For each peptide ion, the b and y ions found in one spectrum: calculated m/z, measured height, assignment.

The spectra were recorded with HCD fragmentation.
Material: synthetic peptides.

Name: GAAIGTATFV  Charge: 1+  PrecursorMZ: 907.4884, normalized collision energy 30
	"129.07","8" (b2)
	"200.10","100" (b3)
	"265.15","47" (y2)
	"313.19","35" (b4)
	"366.20","16" (y3)
	"370.21","15" (b5)
	"471.26","31" (b6)
	"542.29","27" (b7)
	"643.34","26" (b8)
	"708.39","11" (y7)

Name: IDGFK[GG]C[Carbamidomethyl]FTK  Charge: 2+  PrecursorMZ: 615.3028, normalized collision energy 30
	"147.11","36" (y1)
	"229.12","76" (b2)
	"248.16","24" (y2)
	"286.14","24" (b3)
	"395.23","16" (y3)
	"399.20","8" (y5++)
	"472.74","33" (y6++)
	"501.25","54" (y7++)
	"555.26","58" (y4)
	"558.76","52" (y8++)
	"675.35","5" (b5)
	"797.40","68" (y5)
	"944.47","19" (y6)
	"982.45","3" (b7)
	"1001.49","95" (y7)
	"1083.49","4" (b8)
	"1116.51","100" (y8)

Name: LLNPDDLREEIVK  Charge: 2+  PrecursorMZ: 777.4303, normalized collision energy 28
	"147.11","29" (y1)
	"227.18","44" (b2)
	"246.18","26" (y2)
	"341.22","25" (b3)
	"488.31","3" (y4)
	"598.30","11" (b10++)
	"607.32","59" (y10++)
	"654.84","11" (b11++)
	"664.35","100" (y11++)
	"668.33","3" (b6)
	"720.89","28" (y12++)
	"886.54","26" (y7)
	"1001.56","13" (y8)
	"1066.55","5" (b9)
	"1195.60","25" (b10)
	"1213.64","91" (y10)
	"1308.68","24" (b11)
	"1327.69","31" (y11)
	"1407.75","32" (b12)

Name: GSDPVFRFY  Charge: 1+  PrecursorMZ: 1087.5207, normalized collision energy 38
	"260.09","4" (b3)
	"329.15","8" (y2)
	"357.14","12" (b4)
	"456.21","5" (b5)
	"485.25","4" (y3)
	"603.28","2" (b6)
	"632.32","5" (y4)
	"731.39","3" (y5)
	"759.38","3" (b7)
	"828.44","100" (y6)

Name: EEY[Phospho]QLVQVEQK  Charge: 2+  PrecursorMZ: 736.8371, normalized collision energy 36
	"147.11","55" (y1)
	"259.09","27" (b2)
	"275.17","74" (y2)
	"404.21","55" (y3)
	"502.12","17" (b3)
	"503.28","88" (y4)
	"630.18","14" (b4)
	"631.34","94" (y5)
	"730.41","100" (y6)
	"743.26","13" (b5)
	"843.49","56" (y7)
	"971.55","14" (y8)
	"1214.58","10" (y9)

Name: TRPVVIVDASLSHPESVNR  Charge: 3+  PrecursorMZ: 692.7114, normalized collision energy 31
	"175.12","6" (y1)
	"258.16","8" (b2)
	"289.16","2" (y2)
	"333.72","3" (b6++)
	"351.18","8" (y6++)
	"383.25","3" (b7++)
	"419.71","11" (y7++)
	"440.77","6" (b8++)
	"454.28","2" (b4)
	"463.23","7" (y8++)
	"475.26","9" (y4)
	"476.28","5" (b9++)
	"553.35","10" (b5)
	"563.29","2" (y10++)
	"598.80","7" (y11++)
	"604.30","4" (y5)
	"619.86","1" (b12++)
	"656.32","1" (y12++)
	"666.43","12" (b6)
	"688.39","6" (b13++)
	"701.36","100" (y6)
	"705.85","2" (y13++)
	"765.50","5" (b7)
	"801.44","2" (b15++)
	"811.93","3" (y15++)
	"838.42","15" (y7)
	"880.53","19" (b8)
	"909.99","6" (y17++)
	"925.45","16" (y8)
	"951.56","5" (b9)
	"1038.59","11" (b10)
	"1125.56","4" (y10)
	"1151.68","7" (b11)
	"1196.60","2" (y11)
	"1238.71","18" (b12)
	"1311.63","4" (y12)
	"1375.77","2" (b13)
	"1410.70","2" (y13)

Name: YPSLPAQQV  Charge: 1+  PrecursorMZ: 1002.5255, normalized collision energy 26
	"246.14","2" (y2)
	"261.12","2" (b2)
	"348.16","2" (b3)
	"374.20","4" (y3)
	"445.24","1" (y4)
	"461.24","5" (b4)
	"542.29","100" (y5)
	"558.29","1" (b5)
	"629.33","8" (b6)
	"655.38","9" (y6)
	"742.41","2" (y7)
	"757.39","13" (b7)
	"839.46","6" (y8)
	"885.45","11" (b8)

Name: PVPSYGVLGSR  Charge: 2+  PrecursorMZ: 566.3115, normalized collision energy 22
	"197.13","33" (b2)
	"319.17","1" (y3)
	"432.26","1" (y4)
	"468.25","100" (y9++)
	"517.79","3" (y10++)
	"588.35","3" (y6)
	"751.41","2" (y7)
	"838.44","2" (y8)
	"935.49","73" (y9)

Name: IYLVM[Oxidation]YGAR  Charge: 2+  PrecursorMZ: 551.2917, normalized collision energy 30
	"175.12","3" (y1)
	"246.16","2" (y2)
	"277.15","77" (b2)
	"303.18","7" (y3)
	"307.14","2" (y5++)
	"356.68","8" (y6++)
	"390.24","16" (b3)
	"413.22","10" (y7++)
	"466.24","19" (y4)
	"489.31","1" (b4)
	"494.75","8" (y8++)
	"613.28","45" (y5)
	"712.34","59" (y6)
	"825.43","100" (y7)
	"988.49","29" (y8)

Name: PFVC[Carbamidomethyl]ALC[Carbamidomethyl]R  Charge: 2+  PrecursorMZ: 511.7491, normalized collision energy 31
	"175.12","7" (y1)
	"245.13","59" (b2)
	"335.15","5" (y2)
	"340.15","3" (y5++)
	"344.20","9" (b3)
	"389.69","1" (y6++)
	"448.23","7" (y3)
	"463.22","1" (y7++)
	"504.23","2" (b4)
	"519.27","19" (y4)
	"575.26","1" (b5)
	"679.30","78" (y5)
	"778.37","100" (y6)
	"925.44","54" (y7)

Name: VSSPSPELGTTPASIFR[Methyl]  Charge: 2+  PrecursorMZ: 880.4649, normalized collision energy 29
	"189.13","6" (y1)
	"274.14","4" (b3)
	"336.20","4" (y2)
	"371.19","1" (b4)
	"449.29","1" (y3)
	"458.22","7" (b5)
	"536.32","4" (y4)
	"538.81","1" (y10++)
	"555.28","1" (b6)
	"607.36","1" (y5)
	"651.86","94" (y12++)
	"684.32","5" (b7)
	"695.37","9" (y13++)
	"704.41","54" (y6)
	"743.90","78" (y14++)
	"787.41","37" (y15++)
	"797.40","6" (b8)
	"805.46","23" (y7)
	"830.93","1" (y16++)
	"854.43","2" (b9)
	"906.50","21" (y8)
	"955.47","1" (b10)
	"963.53","100" (y9)
	"1076.61","38" (y10)
	"1205.65","7" (y11)
	"1302.71","61" (y12)
	"1389.74","13" (y13)
	"1486.79","7" (y14)

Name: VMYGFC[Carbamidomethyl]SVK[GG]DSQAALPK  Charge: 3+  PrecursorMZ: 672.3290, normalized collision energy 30
	"147.11","9" (y1)
	"231.12","34" (b2)
	"244.17","100" (y2)
	"357.25","17" (y3)
	"394.18","2" (b3)
	"428.29","7" (y4)
	"499.32","10" (y5)
	"536.29","6" (y9++)
	"585.83","4" (y10++)
	"627.38","3" (y6)
	"629.34","3" (y11++)
	"709.36","14" (y12++)
	"714.41","17" (y7)
	"782.89","10" (y13++)
	"794.35","3" (b13++)
	"811.40","15" (y14++)
	"829.44","33" (y8)
	"892.94","37" (y15++)
	"958.46","8" (y16++)
	"1071.58","24" (y9)
	"1170.65","6" (y10)
	"1257.68","14" (y11)
	"1417.71","4" (y12)

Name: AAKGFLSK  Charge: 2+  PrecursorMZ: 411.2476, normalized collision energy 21
	"143.08","29" (b2)
	"147.11","43" (y1)
	"234.14","26" (y2)
	"271.18","5" (b3)
	"328.20","4" (b4)
	"338.19","8" (b7++)
	"340.21","100" (y6++)
	"347.23","3" (y3)
	"375.73","68" (y7++)
	"475.27","6" (b5)
	"494.30","7" (y4)
	"551.32","94" (y5)
	"588.35","18" (b6)
	"675.38","53" (b7)
	"679.41","64" (y6)
	"750.45","10" (y7)